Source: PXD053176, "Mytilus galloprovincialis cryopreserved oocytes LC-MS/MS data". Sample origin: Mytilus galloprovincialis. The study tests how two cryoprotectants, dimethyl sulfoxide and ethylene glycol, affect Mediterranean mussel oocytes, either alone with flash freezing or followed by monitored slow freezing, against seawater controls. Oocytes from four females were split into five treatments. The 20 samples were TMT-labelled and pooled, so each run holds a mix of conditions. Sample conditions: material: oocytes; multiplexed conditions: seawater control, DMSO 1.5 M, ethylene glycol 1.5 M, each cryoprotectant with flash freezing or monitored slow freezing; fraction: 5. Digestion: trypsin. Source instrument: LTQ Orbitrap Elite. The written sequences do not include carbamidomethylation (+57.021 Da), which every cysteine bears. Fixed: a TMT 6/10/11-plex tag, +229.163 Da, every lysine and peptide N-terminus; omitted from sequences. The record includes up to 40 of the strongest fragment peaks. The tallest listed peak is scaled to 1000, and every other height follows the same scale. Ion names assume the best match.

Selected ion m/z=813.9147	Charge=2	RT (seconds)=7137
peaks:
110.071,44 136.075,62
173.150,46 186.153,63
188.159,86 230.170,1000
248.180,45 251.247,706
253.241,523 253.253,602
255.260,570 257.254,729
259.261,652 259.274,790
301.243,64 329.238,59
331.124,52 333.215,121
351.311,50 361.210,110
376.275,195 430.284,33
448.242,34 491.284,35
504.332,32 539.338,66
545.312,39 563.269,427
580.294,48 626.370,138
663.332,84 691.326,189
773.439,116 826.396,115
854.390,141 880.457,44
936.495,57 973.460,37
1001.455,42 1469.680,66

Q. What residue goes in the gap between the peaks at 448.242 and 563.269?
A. The separation is 115.027, consistent with aspartate (D) at residue mass 115.027.

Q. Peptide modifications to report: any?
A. No modifications to list.

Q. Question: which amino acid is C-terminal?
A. The residue is lysine (K).

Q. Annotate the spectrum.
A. 136.075 [Y immonium] | 230.170 [tag ion] | 331.124 [internal-SDQ] | 333.215 [a1] | 361.210 [b1] | 376.275 [y1] | 448.242 [b2] | 539.338 [y2] | 563.269 [b3] | 626.370 [y3] | 663.332 [a4] | 691.326 [b4] | 773.439 [y4] | 826.396 [a5] | 854.390 [b5] | 936.495 [y5] | 973.460 [a6] | 1001.455 [b6]

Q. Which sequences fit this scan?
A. {"MSDQYFSYK": "very high, 99%"}

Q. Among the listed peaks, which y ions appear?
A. y1, y2, y3, y4 and y5.

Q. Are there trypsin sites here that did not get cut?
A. Missed cleavages: none.

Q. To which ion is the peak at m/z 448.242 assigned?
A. The peak at m/z 448.242 comes from b2, that is, the first 2 residues (MS), charge 1+.

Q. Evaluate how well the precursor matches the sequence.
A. m/z (calc) = 813.9155; error = -1.0 ppm.